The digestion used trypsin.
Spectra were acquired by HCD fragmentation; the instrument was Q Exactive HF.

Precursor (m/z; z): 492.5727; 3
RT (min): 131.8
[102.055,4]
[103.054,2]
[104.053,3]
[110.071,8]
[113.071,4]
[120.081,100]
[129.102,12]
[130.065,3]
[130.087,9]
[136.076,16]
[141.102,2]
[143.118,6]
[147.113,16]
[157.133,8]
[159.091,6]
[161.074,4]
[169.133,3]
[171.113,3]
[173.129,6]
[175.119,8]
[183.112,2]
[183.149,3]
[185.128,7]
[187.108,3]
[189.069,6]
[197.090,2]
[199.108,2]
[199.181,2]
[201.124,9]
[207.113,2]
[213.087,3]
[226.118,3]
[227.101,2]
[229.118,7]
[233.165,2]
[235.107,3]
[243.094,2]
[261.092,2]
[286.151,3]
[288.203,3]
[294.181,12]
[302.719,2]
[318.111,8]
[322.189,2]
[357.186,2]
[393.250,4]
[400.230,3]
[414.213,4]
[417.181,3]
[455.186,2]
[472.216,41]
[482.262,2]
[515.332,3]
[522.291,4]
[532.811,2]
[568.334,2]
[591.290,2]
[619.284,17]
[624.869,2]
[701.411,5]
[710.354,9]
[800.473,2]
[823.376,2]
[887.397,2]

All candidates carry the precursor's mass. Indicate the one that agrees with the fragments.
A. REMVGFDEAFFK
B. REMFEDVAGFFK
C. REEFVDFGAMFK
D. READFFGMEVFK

D, peptide READFFGMEVFK.

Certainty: almost certain
Peaks accounted for: 120.08 is imm F; 472.22 is b4; 619.28 is b5; 147.11 is y1; 129.10 is y1-H2O; 294.18 is y2; 130.09 is y1-NH3; 710.35 is y6; 201.12 is internal EV-CO; 318.11 is internal GME; 229.12 is internal EV; 189.07 is internal GM; 161.07 is internal GM-CO; 522.29 is y4; 393.25 is y3; 102.06 is imm E; 417.18 is internal GMEV; 104.05 is imm M; 286.15 is b2; 591.29 is a5; 823.38 is b7; 357.19 is b3; 455.19 is b4-NH3; 261.09 is internal ME